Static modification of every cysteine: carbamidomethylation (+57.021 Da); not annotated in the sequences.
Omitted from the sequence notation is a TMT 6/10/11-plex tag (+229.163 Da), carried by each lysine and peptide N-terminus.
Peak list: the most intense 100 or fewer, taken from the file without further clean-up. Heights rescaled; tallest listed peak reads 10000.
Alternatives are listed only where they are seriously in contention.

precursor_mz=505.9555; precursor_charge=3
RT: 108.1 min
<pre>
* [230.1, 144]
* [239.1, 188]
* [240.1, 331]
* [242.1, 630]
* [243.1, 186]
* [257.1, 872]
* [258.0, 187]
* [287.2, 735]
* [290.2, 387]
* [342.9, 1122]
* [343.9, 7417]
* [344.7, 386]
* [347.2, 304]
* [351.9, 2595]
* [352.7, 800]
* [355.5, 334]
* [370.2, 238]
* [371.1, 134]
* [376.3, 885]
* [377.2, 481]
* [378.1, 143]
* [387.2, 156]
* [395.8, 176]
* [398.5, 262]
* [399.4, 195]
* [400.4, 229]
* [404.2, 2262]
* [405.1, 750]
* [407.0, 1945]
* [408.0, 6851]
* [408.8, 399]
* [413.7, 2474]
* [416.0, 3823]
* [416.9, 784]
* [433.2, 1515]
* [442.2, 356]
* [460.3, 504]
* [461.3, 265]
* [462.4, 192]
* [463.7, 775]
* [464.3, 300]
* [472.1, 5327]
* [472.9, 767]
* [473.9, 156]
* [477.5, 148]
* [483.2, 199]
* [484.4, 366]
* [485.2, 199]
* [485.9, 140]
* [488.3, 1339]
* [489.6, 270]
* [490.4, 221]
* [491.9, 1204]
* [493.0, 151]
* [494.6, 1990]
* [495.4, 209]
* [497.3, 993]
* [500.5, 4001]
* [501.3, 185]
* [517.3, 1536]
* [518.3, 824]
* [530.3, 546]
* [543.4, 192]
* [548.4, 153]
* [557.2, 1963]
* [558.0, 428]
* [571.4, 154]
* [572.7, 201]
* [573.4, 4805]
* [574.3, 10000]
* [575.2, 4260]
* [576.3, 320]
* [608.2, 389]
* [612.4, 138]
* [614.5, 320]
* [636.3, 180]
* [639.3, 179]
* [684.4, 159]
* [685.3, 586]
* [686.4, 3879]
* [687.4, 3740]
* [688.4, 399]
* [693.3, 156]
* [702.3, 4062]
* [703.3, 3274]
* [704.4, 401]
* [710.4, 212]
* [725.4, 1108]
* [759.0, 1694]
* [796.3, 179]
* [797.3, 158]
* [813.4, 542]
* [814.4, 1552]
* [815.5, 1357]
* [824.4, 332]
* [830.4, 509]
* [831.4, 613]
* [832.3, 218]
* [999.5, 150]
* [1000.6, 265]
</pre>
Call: VMLLQQGLNDR
Conf.: 99%
PTMs: only the fixed ones | Theoretical neutral mass: 1514.8442 Da | Error: +0.3 ppm | Intensity explained: 54% | Source protein: Condensin complex subunit 3 (NCAPG, Q9BPX3) | Location: 247-257 | Observed mass: 1514.845 Da | Order not fixed by the main ion series: V1-M2, D10-R11
Fragment annotation: 574.3 is y5; 408.0 is b5^2+; 472.1 is b6^2+ or y8^2+; 573.4 is b3; 575.2 is y5 isotope; 702.3 is y6; 500.5 is b7^2+; 686.4 is b4; 416.0 is y7^2+; 351.9 is y6^2+; 404.2 is y3; 557.2 is y5-NH3 or b8^2+; 814.4 is b5; 517.3 is y4; 342.9 is y6-H2O^2+; 405.1 is y3 isotope; 685.3 is y6-NH3; 813.4 is y7-NH3; 830.4 is y7; 460.3 is b2; 290.2 is y2

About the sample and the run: The sample was sourced from Homo sapiens. Sample details: run type: fraction series; strain: Jurkat; material: cells; health: T-cell acute lymphoblastic leukemia cell line; time: 4 hours; tmt channels: vehicle (DMSO) x3, ALV1 1 µM, ALV2 1 µM; fraction: 1. Protein digestion was performed with trypsin. MS instrument: Orbitrap Fusion Lumos | fragmentation: CID. MS2 resolution: low (0.5 m/z tolerance).